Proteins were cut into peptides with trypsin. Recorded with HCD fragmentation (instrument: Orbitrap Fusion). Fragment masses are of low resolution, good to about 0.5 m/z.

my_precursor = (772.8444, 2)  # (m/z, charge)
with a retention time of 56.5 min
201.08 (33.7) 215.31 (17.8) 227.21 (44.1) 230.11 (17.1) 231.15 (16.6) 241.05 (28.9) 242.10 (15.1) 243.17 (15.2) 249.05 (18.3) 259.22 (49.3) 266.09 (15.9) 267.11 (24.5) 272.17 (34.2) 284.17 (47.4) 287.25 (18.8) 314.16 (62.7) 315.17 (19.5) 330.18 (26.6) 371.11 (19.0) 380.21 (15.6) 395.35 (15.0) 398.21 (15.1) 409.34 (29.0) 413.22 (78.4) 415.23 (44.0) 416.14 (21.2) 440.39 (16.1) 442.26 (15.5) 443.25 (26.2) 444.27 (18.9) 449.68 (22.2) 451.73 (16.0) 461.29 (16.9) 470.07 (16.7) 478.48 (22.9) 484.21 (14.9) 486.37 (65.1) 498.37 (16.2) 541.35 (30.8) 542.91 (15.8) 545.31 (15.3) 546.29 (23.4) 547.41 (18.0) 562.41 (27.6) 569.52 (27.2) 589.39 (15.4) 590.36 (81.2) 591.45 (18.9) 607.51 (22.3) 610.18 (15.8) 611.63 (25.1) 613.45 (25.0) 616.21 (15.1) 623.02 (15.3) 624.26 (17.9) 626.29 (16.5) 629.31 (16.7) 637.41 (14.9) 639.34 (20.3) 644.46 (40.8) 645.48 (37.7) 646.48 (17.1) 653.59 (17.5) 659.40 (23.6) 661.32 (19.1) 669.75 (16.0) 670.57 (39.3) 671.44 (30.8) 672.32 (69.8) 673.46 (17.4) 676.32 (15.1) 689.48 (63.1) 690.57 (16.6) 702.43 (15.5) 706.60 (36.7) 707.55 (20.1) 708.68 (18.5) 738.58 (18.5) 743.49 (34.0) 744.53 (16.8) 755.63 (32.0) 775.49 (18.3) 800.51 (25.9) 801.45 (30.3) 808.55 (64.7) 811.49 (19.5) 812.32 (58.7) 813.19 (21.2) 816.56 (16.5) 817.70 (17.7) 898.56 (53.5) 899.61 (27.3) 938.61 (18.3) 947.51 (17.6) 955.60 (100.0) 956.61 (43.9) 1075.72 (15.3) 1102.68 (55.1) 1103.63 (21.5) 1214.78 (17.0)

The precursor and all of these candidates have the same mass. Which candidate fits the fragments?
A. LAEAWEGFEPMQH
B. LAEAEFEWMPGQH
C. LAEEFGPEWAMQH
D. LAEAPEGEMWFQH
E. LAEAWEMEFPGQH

C, which is LAEEFGPEWAMQH. In terms of matched b and y ions, the counts are 4 for A, 7 for B, 15 for C, 4 for D and 3 for E.

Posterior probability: 0.99
Interpreted peaks:
- 284.17: y_2
- 314.16: b_3
- 398.21: y_3-NH3
- 415.23: y_3
- 443.25: b_4
- 478.48: y_8^2+
- 486.37: y_4
- 562.41: a_5
- 590.36: b_5
- 591.45: b_5 M+1
- 629.31: b_6-H2O
- 672.32: y_5
- 673.46: y_5 M+1
- 801.45: y_6
- 898.56: y_7
- 899.61: y_7 M+1
- 955.60: y_8
- 956.61: y_8 M+1
- 1102.68: y_9
- 1103.63: y_9 M+1